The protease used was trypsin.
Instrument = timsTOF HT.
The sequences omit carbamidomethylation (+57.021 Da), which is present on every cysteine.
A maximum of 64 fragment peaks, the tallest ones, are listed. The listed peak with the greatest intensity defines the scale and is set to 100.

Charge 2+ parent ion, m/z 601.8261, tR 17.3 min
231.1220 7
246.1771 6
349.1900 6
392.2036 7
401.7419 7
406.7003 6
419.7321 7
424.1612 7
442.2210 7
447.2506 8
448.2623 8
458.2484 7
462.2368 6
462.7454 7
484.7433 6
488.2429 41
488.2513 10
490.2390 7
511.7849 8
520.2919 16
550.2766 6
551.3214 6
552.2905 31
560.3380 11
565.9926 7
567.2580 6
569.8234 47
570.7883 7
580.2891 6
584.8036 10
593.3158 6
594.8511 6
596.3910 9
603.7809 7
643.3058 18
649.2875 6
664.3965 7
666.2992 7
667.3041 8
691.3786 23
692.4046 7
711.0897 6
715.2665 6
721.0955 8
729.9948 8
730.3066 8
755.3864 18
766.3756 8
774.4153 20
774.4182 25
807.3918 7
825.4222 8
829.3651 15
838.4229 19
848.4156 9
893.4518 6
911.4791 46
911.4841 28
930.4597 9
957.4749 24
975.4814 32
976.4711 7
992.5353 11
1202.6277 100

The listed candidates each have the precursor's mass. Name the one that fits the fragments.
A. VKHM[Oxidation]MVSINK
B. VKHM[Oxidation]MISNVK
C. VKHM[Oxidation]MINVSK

B - VKHM[Oxidation]MISNVK. Tally of matched b and y ions: 7 for A, 10 for B and 8 for C.

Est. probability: 0.95
Fragment assignments: 246.1771 = y2 | 447.2506 = y4 | 488.2429 = y8^2 | 520.2919 = y9-64^2 | 552.2905 = y9^2 | 560.3380 = y5 | 569.8234 = p-64^2 | 593.3158 = p-17^2 | 643.3058 = b5 | 691.3786 = y6 | 774.4182 = y7-64 | 825.4222 = b7-18 | 838.4229 = y7 | 911.4791 = y8-64 | 957.4749 = b8 | 975.4814 = y8 | 992.5353 = b9-64